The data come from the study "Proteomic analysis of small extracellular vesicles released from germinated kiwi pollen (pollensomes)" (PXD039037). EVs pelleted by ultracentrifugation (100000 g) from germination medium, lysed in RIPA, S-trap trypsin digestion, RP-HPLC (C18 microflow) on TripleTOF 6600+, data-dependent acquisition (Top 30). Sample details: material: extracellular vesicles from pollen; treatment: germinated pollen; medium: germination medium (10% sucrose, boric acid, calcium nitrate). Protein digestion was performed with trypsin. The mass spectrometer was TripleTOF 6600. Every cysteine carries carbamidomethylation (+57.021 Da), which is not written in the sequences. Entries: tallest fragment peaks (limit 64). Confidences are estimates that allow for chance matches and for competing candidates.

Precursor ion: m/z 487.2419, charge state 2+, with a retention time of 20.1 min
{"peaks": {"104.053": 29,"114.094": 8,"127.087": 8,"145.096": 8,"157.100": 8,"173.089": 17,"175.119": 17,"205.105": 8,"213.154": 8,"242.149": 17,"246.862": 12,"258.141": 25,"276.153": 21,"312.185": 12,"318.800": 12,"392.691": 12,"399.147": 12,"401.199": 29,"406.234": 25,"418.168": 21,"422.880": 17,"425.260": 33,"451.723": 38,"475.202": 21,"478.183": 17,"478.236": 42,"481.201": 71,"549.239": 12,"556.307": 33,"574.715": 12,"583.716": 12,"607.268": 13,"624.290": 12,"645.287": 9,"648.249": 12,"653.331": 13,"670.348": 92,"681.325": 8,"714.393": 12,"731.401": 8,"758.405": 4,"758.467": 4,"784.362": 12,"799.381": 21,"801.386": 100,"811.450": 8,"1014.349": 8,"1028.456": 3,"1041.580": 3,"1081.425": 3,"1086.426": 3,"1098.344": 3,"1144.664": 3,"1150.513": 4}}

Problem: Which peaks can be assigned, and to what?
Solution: 175.119 y1, 425.260 y3, 556.307 y4, 670.348 y5, 801.386 y6, 401.199 y6^2, 451.723 y7^2, 418.168 b4, 653.331 y5-NH3, 784.362 y6-NH3, 392.691 y6-NH3^2, 145.096 a2, 478.236 prec-H2O^2, 478.183 TMNM internal, 104.053 imm. M

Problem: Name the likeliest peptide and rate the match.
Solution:
1. ATMNMLHR (very likely, 90%)